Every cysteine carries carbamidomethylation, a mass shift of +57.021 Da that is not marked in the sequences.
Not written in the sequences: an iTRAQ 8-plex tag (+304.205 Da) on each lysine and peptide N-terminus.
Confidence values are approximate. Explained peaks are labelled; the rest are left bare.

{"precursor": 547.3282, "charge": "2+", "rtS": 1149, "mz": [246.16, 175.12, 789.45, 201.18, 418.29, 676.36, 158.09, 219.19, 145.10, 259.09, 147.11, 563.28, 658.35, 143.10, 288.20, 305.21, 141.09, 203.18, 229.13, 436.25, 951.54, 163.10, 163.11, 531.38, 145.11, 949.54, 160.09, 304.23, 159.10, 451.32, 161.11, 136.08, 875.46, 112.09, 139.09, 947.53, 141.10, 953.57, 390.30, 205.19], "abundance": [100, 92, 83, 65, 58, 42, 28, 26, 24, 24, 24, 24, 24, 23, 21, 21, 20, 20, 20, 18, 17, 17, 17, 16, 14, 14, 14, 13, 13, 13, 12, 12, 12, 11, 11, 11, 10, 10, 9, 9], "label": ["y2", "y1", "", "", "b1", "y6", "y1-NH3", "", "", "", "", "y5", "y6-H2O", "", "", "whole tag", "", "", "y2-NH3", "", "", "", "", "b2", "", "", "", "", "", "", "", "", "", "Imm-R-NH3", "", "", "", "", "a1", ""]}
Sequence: LITSEAR [95%]
Chemical formula: C40[13C]7H84N13[15N]O15; Mass error: -2.5 ppm; Share of listed intensity explained: 44%; Bonds covered: 4 of 6; From protein: Uncharacterized protein (MAE_18630, B0JWK5); Residues: 226-232; Observed mass: 1092.642 Da; Order taken from the database: T3-E5

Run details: organism=Microcystis aeruginosa. Conditions of this sample: strain: FACHB-905; material: cells; medium: BG-11 with varied phosphorus; time: 7 days; mixed conditions: phosphorus 5.4 mg/L (2 replicates), 0.054 mg/L (3 replicates), 0 mg/L (3 replicates); fraction: SCX fraction 5. Peptides were generated by digestion with trypsin. Fragmentation was carried out by HCD, with Q Exactive HF as the instrument.